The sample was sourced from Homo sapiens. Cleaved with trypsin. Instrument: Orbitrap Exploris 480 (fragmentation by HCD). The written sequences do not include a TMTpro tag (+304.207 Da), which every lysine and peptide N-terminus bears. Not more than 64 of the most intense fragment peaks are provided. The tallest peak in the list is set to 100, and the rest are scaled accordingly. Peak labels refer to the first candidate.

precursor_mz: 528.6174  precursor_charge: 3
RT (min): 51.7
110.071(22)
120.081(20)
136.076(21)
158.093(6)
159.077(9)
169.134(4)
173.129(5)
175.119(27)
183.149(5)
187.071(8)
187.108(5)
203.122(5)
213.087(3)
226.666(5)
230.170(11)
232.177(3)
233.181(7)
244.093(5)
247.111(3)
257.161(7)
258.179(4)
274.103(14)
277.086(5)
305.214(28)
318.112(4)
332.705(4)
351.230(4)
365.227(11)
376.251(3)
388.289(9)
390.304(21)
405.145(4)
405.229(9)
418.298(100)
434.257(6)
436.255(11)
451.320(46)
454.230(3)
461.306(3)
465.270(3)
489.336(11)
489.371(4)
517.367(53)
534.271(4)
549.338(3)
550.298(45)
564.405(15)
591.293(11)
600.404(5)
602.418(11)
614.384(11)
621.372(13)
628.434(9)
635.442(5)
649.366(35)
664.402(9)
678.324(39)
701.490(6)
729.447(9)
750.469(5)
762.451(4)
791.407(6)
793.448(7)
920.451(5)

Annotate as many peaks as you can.
mz,ion
175.119,y(1)
405.229,y(3)
534.271,y(4)
591.293,y(5)
678.324,y(6)
791.407,y(7)
920.451,y(8)
418.298,b(1)
517.367,b(2)
664.402,b(3)
793.448,b(4)
158.093,y(1)-17
257.161,y(2)-17
600.404,b(3)-64
729.447,b(4)-64
390.304,a(1)
489.371,a(2)
274.103,SGE internal
318.112,GEM internal
405.145,SGEM internal
305.214,intact tag

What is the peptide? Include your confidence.
1) LVM(ox)ELSGEMVR - almost certain, 99%